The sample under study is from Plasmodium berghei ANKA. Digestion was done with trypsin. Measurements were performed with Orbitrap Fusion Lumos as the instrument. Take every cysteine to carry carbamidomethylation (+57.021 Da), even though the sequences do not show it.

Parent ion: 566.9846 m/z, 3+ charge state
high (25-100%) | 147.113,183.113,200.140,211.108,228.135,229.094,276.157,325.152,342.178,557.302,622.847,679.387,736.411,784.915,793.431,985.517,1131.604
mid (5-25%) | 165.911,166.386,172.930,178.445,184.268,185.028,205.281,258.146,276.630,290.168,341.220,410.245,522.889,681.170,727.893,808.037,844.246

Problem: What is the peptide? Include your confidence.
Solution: LNNLIEQDKNKIEK
Match probability: 0.99

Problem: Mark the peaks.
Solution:
y1	147.113
y2	276.157
y9	1131.604
y10^2+	622.847
y11^2+	679.387
y12^2+	736.411
y13^2+	793.431
b2	228.135
b3	342.178
y2-18	258.146
y9-18^2+	557.302
y12-17^2+	727.893
y13-17^2+	784.915
b2-17	211.108
b3-17	325.152
a2	200.140
int NN	229.094
int NLI	341.220

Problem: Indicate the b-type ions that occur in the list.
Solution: b2 and b3.

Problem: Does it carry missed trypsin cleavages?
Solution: Number missed: 2, directly after K9 and K11.

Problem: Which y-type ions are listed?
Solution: y1, y2, y9, y10, y11, y12 and y13.

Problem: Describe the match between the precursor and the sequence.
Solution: From the calculated m/z, 566.9843, an error of +0.5 ppm follows.